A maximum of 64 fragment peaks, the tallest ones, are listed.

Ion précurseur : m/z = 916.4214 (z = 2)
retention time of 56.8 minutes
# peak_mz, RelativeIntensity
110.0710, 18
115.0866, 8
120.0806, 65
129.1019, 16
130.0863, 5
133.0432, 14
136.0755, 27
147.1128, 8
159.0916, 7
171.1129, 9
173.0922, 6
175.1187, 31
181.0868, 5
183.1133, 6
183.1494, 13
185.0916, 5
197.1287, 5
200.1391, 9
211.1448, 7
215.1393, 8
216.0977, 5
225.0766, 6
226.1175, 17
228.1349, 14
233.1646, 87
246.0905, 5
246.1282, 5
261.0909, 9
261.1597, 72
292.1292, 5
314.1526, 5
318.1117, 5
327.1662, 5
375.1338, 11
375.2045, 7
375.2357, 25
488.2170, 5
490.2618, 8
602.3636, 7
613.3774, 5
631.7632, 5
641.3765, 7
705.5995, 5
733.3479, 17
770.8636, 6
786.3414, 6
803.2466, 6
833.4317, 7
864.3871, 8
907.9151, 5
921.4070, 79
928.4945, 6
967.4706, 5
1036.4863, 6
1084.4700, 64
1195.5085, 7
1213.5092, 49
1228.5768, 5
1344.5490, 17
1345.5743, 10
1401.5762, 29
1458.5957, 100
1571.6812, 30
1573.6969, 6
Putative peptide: LFIGGMEYGMNEDSLR
Conf.: confident, 99%
Modified residues: none
Molecular formula: C79H122N20O26S2
Theoretical neutral mass: 1830.8281 Da
Precursor error: +0.1 ppm
Explained intensity: 73%
Cleavages seen: 12 of 15
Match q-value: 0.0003
Residues the ladder does not order: L1-F2, N11-E12, S14-L15
Peak labels:
120.0806 → imm. F
136.0755 → imm. Y
171.1129 → int(IG)
175.1187 → y1
228.1349 → int(IGG)
233.1646 → a2
246.0905 → int(MN)
261.0909 → int(ME)
261.1597 → b2
318.1117 → int(GME)
375.1338 → int(MNE)
375.2045 → int(FIGG)
375.2357 → y3
490.2618 → y4
733.3479 → y6
786.3414 → y14 2+
864.3871 → y7
907.9151 → parent-NH3 2+
921.4070 → y8
1084.4700 → y9
1213.5092 → y10
1344.5490 → y11
1401.5762 → y12
1458.5957 → y13
1571.6812 → y14

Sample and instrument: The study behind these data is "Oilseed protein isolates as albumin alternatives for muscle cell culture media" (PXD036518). Sample details: organism: Brassica napus; material: rapeseed protein isolate; extract: alkaline extraction, acid precipitation, soluble at pH 7.2, ultrafiltration 3 kDa. Enzyme: trypsin. Note that the data were acquired on Orbitrap Exploris 480 with HCD fragmentation.